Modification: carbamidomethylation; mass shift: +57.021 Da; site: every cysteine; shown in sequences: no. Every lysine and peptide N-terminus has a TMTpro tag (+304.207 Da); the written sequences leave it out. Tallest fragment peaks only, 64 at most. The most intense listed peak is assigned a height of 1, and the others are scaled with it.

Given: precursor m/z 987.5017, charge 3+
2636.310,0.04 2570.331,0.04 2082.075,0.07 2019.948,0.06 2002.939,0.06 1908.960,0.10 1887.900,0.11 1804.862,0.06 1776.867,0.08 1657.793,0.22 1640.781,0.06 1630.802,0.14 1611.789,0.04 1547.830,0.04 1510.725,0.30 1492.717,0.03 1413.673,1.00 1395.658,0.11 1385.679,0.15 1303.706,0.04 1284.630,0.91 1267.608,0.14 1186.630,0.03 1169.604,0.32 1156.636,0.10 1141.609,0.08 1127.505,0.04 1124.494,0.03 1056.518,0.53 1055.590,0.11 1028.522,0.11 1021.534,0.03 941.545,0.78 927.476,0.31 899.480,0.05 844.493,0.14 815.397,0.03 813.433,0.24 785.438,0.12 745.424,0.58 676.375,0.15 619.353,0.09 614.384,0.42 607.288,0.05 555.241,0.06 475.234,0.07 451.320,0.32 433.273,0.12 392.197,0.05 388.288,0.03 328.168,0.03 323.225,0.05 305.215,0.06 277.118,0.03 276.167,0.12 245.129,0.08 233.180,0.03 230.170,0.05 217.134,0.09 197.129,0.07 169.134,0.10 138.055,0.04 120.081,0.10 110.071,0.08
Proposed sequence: QWGHNELDEPFFTNPVMYK (prob. 99%)
Mods: only the fixed ones
Share of listed intensity explained: 89%
Backbone bonds with an ion: 18 of 18
Residues whose order the peaks leave open: none
Peaks accounted for:
110.07  imm(H)
120.08  imm(F)
169.13  int. PV-28
197.13  int. PV
217.13  int. PF-28
245.13  int. PF
305.22  tag ion
328.17  int. PVM
392.20  int. PFF
433.27  b1
451.32  y1
607.29  int. PFFTN
614.38  y2
619.35  b2
676.38  b3
745.42  y3
785.44  a4
813.43  b4
844.49  y4
899.48  a5
927.48  b5
941.55  y5
1028.52  a6
1055.59  y6
1056.52  b6
1141.61  a7
1156.64  y7
1169.60  b7
1267.61  b8-17
1284.63  b8
1303.71  y8
1385.68  a9
1395.66  b9-18
1413.67  b9
1492.72  b10-18
1510.73  b10
1547.83  y10
1640.78  b11-17
1657.79  b11
1776.87  a12
1804.86  b12
1887.90  b13-18
2002.94  b14-17
2019.95  b14

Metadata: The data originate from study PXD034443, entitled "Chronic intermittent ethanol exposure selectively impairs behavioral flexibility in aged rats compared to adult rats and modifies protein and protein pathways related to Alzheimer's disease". Species sampled: Rattus norvegicus. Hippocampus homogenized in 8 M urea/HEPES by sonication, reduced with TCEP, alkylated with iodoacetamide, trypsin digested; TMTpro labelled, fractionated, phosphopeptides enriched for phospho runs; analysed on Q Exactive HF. Sample conditions: material: hippocampus; time: aged (70 weeks old at start); tmt mix: ethanol gavage and water gavage rats; fraction: 4. Digest: trypsin. The data come from Q Exactive HF.